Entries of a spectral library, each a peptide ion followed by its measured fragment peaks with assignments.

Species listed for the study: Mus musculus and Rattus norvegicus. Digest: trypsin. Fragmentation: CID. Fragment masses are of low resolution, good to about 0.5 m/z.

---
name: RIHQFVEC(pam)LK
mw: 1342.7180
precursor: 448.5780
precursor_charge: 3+
mz_array: [129.15, 147.00, 190.07, 195.10, 204.16, 212.71, 248.16, 254.26, 258.16, 259.60, 260.27, 268.15, 270.24, 288.00, 292.17, 310.57, 319.29, 327.00, 327.75, 329.03, 330.14, 331.54, 332.62, 333.26, 340.17, 341.69, 343.06, 367.33, 368.48, 369.27, 377.22, 379.16, 389.26, 390.19, 391.22, 391.86, 395.04, 395.96, 399.32, 402.26, 403.31, 404.03, 407.26, 408.30, 412.20, 416.51, 417.41, 419.62, 420.48, 421.63, 422.66, 455.91, 460.34, 470.90, 474.24, 480.04, 481.71, 484.25, 487.26, 490.32, 493.52, 496.68, 502.27, 502.93, 508.58, 509.52, 510.42, 514.37, 516.84, 520.37, 527.03, 528.47, 530.99, 534.08, 535.58, 536.37, 537.69, 542.53, 545.18, 547.45, 548.37, 552.04, 556.56, 558.46, 563.34, 564.63, 565.47, 585.49, 590.08, 599.60, 615.37, 642.79, 661.37, 662.39, 663.37, 682.41, 683.40, 809.47, 810.49, 920.51]
intensity_array: [5, 7, 8, 8, 9, 14, 6, 13, 6, 6, 7, 45, 6, 5, 13, 7, 13, 6, 39, 5, 5, 6, 6, 6, 7, 60, 6, 7, 9, 21, 13, 11, 14, 7, 10, 7, 23, 5, 5, 8, 8, 9, 100, 13, 7, 12, 6, 11, 8, 8, 5, 10, 78, 7, 5, 7, 9, 12, 8, 17, 12, 8, 12, 11, 6, 21, 13, 97, 14, 10, 5, 19, 11, 9, 60, 22, 7, 15, 16, 8, 6, 10, 5, 5, 54, 13, 11, 5, 5, 5, 7, 6, 5, 65, 10, 10, 5, 33, 8, 7]
assignment: [null, null, null, null, "b3++", null, null, null, null, null, "y2", "b4++", "b2", null, null, null, null, null, null, null, null, null, null, null, null, "b5++", null, null, null, null, null, null, "b3-H2O", null, "b6++", null, null, null, null, null, null, null, "b3", "b3 iso1", null, null, null, null, null, null, null, "b7++", "y7-H2O++", null, null, null, null, null, null, null, null, null, null, null, null, null, null, null, null, null, null, null, null, null, null, null, null, null, null, null, null, null, null, null, "y4", null, null, null, null, null, null, null, null, "y5", "y5 iso1", "b5", "b5 iso1", "y6", "y6 iso1", null]
ID confidence: high, 90%

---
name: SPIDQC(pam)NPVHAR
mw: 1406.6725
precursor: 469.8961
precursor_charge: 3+
mz_array: [157.05, 183.03, 185.12, 195.06, 244.08, 246.17, 261.15, 280.08, 284.54, 290.13, 297.15, 298.13, 326.43, 340.29, 347.04, 353.75, 355.05, 362.75, 383.21, 396.87, 398.95, 405.86, 408.45, 413.24, 414.79, 417.64, 420.10, 425.82, 427.34, 429.12, 430.20, 431.16, 433.28, 434.31, 435.24, 436.93, 437.96, 440.06, 440.90, 442.81, 444.94, 476.01, 481.36, 482.30, 489.41, 490.35, 492.27, 498.23, 499.28, 505.02, 515.44, 523.45, 525.38, 533.29, 536.08, 537.58, 538.56, 541.28, 542.62, 544.49, 546.96, 549.08, 550.10, 555.79, 557.91, 560.54, 563.26, 565.80, 568.21, 569.35, 576.73, 577.51, 579.29, 580.39, 581.61, 582.58, 587.92, 591.45, 596.67, 597.53, 598.31, 603.61, 604.39, 605.43, 610.18, 611.13, 612.33, 617.28, 628.29, 639.75, 641.04, 645.29, 660.73, 693.21, 711.48, 737.43, 740.32, 824.45, 829.30, 839.16]
intensity_array: [3, 3, 7, 3, 3, 6, 4, 3, 4, 13, 4, 4, 5, 4, 7, 7, 3, 8, 41, 11, 4, 10, 10, 8, 4, 3, 9, 6, 5, 5, 4, 9, 5, 17, 10, 29, 3, 5, 73, 9, 5, 3, 4, 6, 30, 5, 5, 16, 4, 4, 3, 8, 4, 4, 20, 9, 6, 6, 4, 3, 11, 8, 7, 100, 3, 4, 5, 4, 10, 3, 3, 5, 28, 4, 4, 7, 3, 4, 4, 5, 5, 6, 5, 4, 4, 5, 70, 3, 5, 6, 3, 4, 6, 6, 3, 6, 5, 4, 9, 4]
assignment: [null, null, "b2", null, null, "y2", null, null, null, "y7+++ or y5++", null, "b3", null, null, null, null, null, null, "y3", null, null, null, null, "b4", null, null, null, null, null, null, null, null, null, "y7++", null, null, null, null, "y11+++", null, null, null, null, "y4", null, null, null, "y8++", null, null, null, null, null, null, null, null, null, "b5", null, null, "y9-H2O++", null, null, "y9++", null, null, null, null, null, null, null, null, "y5", "y5 iso1", null, null, null, null, null, null, null, null, null, null, null, null, "y10++", null, null, null, null, null, null, null, null, null, null, null, "b7", null]
ID confidence: high, 90%